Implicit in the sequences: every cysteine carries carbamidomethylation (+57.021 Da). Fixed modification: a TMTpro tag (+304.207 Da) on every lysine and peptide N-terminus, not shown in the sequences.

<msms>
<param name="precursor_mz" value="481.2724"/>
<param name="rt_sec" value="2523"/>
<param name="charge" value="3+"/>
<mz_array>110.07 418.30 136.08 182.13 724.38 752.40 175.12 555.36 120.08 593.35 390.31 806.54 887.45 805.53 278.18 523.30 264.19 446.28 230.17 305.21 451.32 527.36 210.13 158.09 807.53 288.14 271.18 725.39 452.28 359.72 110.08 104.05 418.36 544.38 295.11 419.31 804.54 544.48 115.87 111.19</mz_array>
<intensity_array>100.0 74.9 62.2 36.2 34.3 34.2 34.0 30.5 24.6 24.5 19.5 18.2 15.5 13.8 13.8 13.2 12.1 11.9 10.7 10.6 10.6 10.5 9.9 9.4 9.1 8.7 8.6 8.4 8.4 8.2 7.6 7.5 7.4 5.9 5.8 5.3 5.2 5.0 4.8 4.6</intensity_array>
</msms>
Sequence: LHYMFSALR
Confidence: 99%
Other candidates: -
Modified residues: only the fixed ones
Bond coverage: 6 of 8
Ion assignments: 175.12 = y1; 446.28 = y4; 593.35 = y5; 724.38 = y6; 887.45 = y7; 418.30 = b1; 555.36 = b2; 278.18 = b2 2+; 359.72 = b3 2+; 158.09 = y1-NH3; 271.18 = y2-NH3; 390.31 = a1; 527.36 = a2; 295.11 = int YM; 104.05 = immonium M; 110.07 = immonium H; 120.08 = immonium F; 136.08 = immonium Y; 305.21 = tag ion

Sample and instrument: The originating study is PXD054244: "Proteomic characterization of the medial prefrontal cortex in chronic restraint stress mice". Organism of origin: Mus musculus. Sample conditions: material: medial prefrontal cortex. The proteins underwent trypsin digestion. Instrument of acquisition: Orbitrap Fusion Lumos.